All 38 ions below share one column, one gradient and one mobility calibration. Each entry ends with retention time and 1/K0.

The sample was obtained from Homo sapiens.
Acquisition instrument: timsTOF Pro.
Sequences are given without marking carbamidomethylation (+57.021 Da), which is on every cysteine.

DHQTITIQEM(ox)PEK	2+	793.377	16.2	1.010
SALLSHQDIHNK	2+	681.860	10.3	0.994
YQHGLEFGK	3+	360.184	14.8	0.715
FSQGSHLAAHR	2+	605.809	7.9	0.922
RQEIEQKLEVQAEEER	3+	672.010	18.5	0.914
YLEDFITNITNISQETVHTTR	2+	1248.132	50.0	1.319
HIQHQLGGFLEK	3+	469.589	18.4	0.805
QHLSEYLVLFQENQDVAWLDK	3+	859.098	50.4	0.944
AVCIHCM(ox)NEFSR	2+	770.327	15.8	1.022
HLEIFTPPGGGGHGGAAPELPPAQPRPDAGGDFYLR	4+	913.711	36.9	1.089
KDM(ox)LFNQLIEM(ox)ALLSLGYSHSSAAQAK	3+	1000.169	57.7	1.148
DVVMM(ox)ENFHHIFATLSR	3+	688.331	40.6	0.908
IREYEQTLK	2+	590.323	12.2	0.915
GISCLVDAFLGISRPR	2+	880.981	53.4	1.164
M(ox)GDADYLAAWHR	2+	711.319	27.3	1.006
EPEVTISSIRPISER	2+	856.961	28.9	1.124
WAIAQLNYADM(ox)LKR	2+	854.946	35.6	1.158
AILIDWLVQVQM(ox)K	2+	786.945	53.7	1.059
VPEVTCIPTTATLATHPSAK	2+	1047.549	30.3	1.304
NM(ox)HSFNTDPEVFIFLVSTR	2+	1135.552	51.0	1.236
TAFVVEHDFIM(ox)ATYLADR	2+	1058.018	42.3	1.231
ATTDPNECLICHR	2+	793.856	16.1	1.017
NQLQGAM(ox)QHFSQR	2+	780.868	13.4	1.014
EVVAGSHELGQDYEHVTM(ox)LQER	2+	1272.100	26.6	1.261
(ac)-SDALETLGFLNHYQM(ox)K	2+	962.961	44.1	1.191
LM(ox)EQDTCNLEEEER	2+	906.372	18.1	1.078
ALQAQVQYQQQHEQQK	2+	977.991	12.5	1.168
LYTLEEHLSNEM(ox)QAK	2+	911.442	22.4	1.122
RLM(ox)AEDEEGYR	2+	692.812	11.2	0.961
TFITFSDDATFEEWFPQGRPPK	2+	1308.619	50.5	1.367
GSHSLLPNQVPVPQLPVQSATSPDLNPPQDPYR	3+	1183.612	44.7	1.085
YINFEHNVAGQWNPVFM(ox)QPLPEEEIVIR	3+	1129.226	50.0	1.069
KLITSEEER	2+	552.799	10.0	0.897
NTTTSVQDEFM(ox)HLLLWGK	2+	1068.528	50.8	1.220
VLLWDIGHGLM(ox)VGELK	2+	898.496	47.7	1.216
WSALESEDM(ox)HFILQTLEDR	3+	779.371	46.5	0.906
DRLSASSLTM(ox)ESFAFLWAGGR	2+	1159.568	52.3	1.220
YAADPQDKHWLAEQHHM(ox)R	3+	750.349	11.7	0.953